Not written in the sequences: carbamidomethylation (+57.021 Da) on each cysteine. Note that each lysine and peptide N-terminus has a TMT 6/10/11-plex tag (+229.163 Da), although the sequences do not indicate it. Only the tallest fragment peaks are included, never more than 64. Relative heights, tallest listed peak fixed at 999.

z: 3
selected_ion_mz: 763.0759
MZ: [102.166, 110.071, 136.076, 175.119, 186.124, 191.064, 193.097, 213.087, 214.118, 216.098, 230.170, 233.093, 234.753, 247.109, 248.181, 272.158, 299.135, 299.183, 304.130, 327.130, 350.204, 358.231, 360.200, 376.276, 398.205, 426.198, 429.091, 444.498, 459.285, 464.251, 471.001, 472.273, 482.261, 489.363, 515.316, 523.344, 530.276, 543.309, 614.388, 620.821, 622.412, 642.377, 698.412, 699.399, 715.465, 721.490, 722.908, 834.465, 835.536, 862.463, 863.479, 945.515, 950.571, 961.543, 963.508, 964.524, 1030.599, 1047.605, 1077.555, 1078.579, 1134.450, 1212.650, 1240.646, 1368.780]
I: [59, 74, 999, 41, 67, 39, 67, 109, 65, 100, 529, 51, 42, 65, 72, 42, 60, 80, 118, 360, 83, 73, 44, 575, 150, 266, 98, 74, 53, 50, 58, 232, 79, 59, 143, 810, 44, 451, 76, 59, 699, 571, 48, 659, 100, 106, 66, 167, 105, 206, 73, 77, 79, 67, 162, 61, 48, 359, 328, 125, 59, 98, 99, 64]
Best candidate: GANAVGYTNYPDNVVFK
Confidence in the match: very strong
Modified residues: only the fixed ones | Calculated mass: 2286.2050 Da | Share of listed intensity explained: 72% | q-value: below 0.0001 | From protein: Pyruvate carboxylase, mitochondrial (Pc, P52873) | Protein's organism: Rattus norvegicus | Residues whose order the peaks leave open: G1-A2, P11-V14
Assignments:
136.076 immonium Y
186.124 int(NV-CO)
213.087 int(PD)
214.118 int(NV)
216.098 int(TN)
230.170 whole tag
327.130 int(PDN)
358.231 b2
376.276 y1
426.198 int(PDNV)
472.273 b3
515.316 a4
523.344 y2
543.309 b4
622.412 y3
642.377 b5
699.399 b6
834.465 a7
862.463 b7
963.508 b8
1047.605 y7
1077.555 b9

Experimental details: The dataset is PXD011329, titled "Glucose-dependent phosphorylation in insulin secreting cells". Sample from Rattus norvegicus. The sample: strain: INS-1E; material: cell lysate; medium: Krebs-Ringer bicarbonate HEPES buffer; multiplexed conditions: high glucose 16.7 mM and low glucose 2.5 mM at 5, 30 and 60 min. Cleaved with trypsin. The instrument used was LTQ Orbitrap Elite.